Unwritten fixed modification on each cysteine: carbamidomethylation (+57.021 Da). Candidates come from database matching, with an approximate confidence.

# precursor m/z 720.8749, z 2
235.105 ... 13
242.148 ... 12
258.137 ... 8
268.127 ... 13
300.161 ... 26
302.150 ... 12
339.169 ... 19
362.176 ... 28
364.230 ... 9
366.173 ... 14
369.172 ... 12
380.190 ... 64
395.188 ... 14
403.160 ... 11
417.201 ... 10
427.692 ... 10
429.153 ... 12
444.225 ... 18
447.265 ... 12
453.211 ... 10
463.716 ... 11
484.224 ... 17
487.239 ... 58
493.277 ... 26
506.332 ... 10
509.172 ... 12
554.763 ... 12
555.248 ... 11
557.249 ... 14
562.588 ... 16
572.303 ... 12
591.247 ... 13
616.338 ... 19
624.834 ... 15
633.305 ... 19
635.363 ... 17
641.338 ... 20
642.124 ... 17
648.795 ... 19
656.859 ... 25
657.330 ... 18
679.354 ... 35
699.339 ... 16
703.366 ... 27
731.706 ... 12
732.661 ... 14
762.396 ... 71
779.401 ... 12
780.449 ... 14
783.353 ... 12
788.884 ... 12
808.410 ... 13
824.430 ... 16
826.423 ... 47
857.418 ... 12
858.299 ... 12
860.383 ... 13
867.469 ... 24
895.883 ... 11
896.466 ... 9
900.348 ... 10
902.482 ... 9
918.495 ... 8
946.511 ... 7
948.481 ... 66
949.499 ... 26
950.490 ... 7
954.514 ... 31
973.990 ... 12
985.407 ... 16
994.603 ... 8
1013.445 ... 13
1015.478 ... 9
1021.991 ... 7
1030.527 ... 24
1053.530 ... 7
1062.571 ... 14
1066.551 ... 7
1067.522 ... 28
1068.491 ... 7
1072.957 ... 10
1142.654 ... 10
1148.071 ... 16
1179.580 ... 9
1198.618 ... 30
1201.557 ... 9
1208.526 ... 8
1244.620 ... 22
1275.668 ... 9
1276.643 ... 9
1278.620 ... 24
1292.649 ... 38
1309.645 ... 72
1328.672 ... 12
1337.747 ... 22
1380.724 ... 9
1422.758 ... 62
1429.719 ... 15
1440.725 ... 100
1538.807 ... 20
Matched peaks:
y4: 487.239
y6 +FK: 762.396
y7 +W: 948.481
y9 +HL: 1198.618
b3 +EIH: 380.190
b4 +L: 493.277
b5 +W: 679.354
b6 +F: 826.423
b7 +K: 954.514
b10 +PEE: 1309.645
b3-H2O: 362.176
b6-H2O: 808.410
internal IHL: 364.230
Candidate: EIHLWFKPEEL
Confidence: 99%
Mods: none; Formula: C70H101N15O18; Theoretical neutral mass: 1439.7449 Da; Precursor mass error: -6.7 ppm; Matched intensity: 29%; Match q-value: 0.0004; Precursor neutral mass: 1439.735 Da; Order not shown by the fragments: E1-I2, P8-E10

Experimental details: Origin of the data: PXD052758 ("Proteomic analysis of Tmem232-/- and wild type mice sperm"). The sample comes from Mus musculus. Conditions of this sample: material: sperm from caudal epididymis; time: 8 weeks old; multiplexed genotypes: Tmem232 knockout and wild type. Digestion of the proteins employed trypsin. Note that the instrument was timsTOF Pro. Fragment m/z values are singly charged equivalents where a charge could be assigned, and as recorded otherwise.